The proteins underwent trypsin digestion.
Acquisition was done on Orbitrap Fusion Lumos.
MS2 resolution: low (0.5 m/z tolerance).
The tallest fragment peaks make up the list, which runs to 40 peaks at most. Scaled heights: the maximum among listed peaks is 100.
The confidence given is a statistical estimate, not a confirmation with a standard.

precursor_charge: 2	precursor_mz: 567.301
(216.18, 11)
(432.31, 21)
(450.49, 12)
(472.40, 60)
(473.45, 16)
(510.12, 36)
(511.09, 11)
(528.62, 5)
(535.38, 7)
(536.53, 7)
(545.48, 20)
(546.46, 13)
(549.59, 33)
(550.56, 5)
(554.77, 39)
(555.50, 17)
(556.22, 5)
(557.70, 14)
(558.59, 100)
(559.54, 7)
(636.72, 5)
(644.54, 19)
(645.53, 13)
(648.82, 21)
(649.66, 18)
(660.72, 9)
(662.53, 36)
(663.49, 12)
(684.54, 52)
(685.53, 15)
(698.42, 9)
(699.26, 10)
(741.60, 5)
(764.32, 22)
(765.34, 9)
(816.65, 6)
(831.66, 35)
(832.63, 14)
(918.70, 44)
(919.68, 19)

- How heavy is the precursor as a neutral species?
  Multiplying (m/z − 1.00728) by 2 gives a neutral mass of 1132.587 Da.

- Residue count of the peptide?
  10 amino acid residues.

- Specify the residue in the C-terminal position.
  Arginine (R).

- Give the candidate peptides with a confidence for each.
  NTSFIVPEAR (99%)

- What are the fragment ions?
  558.59 is parent-H2O++, 472.40 is y4, 684.54 is y6, 918.70 is y8, 662.53 is b6, 831.66 is y7, 432.31 is b4-H2O, 545.48 is b5-H2O, 644.54 is b6-H2O, 919.68 is y8 iso1, 473.45 is y4 iso1, 685.53 is y6 iso1, 832.63 is y7 iso1, 450.49 is b4, 663.49 is b6 iso1, 216.18 is b2, 535.38 is a5, 741.60 is b7-H2O